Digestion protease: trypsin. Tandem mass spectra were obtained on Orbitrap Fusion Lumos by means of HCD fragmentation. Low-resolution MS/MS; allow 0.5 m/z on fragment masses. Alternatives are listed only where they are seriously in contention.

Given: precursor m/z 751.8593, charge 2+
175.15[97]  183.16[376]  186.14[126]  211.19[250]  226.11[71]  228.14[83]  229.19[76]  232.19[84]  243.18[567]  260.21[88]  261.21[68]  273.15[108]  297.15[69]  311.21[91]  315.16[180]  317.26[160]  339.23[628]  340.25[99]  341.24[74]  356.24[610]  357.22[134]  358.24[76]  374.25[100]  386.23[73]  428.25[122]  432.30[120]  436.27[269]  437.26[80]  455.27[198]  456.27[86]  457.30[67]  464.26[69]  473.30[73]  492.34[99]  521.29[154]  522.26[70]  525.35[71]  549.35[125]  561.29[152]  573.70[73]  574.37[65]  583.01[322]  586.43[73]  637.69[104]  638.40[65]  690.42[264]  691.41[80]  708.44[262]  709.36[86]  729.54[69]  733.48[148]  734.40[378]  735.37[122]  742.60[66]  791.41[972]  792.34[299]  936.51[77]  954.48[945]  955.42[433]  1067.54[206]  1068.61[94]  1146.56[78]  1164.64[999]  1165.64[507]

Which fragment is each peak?
1164.64  y(10)+
791.41  y(7)+
954.48  y(8)+
339.23  b(3)+
1165.64  y(10)+ isotope
955.42  y(8)+ isotope
183.16  a(2)+
583.01  y(10)++
792.34  y(7)+ isotope
436.27  b(4)+
690.42  y(6)+
211.19  b(2)+
1067.54  y(9)+
317.26  y(3)+
521.29  a(5)+
561.29  y(5)+
549.35  b(5)+
432.30  y(4)+
175.15  y(1)+
1068.61  y(9)+ isotope
311.21  a(3)+
228.14  y(2)-H2O+
437.26  b(4)+ isotope
691.41  y(6)+ isotope
1146.56  y(10)-H2O+
936.51  y(8)-H2O+
525.35  y(9)-H2O++

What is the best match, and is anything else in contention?
(pyro)-QVQPLYTEEDAAR (confidence 99%)

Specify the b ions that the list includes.
b2, b3, b4 and b5.

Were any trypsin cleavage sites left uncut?
There are none.

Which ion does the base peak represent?
It is y(10)+ at m/z 1164.64: the last 10 residues (PLYTEEDAAR), charge 1+.

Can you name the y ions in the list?
y1, y3, y4, y5, y6, y7, y8, y9 and y10.